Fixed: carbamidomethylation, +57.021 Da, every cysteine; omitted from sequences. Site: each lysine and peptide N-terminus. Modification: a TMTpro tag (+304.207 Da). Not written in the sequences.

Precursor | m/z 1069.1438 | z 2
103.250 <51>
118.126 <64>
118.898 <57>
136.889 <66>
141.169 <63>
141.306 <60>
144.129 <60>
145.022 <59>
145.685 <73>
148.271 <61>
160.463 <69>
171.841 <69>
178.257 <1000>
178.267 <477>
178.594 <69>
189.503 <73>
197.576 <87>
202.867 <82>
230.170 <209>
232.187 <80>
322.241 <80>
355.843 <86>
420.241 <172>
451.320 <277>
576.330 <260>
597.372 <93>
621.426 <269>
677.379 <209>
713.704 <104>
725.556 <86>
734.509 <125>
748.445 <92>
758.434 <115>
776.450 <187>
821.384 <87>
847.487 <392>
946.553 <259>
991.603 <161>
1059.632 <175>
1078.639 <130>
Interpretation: DGVTVAVISGEALGIK
Estimated confidence: 99%
PTMs: only the fixed ones; Chemical formula: C83[13C]14H167N19[15N]4O29; Calculated monoisotopic mass: 2136.2651 Da; Mass error: +3.7 ppm; Share of listed intensity explained: 44%; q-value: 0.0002
Assignments: 420.241 = b1; 451.320 = y1; 576.330 = b3; 621.426 = y3; 677.379 = b4; 734.509 = y4; 758.434 = b5-H2O; 776.450 = b5; 847.487 = b6; 946.553 = b7; 991.603 = y7; 1059.632 = b8; 1078.639 = y8

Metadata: Species sampled: Mus musculus. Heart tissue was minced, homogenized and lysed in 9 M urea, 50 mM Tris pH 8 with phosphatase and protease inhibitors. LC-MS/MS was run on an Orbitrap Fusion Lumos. Protein digestion was performed with trypsin. Acquisition: HCD on Orbitrap Fusion Lumos.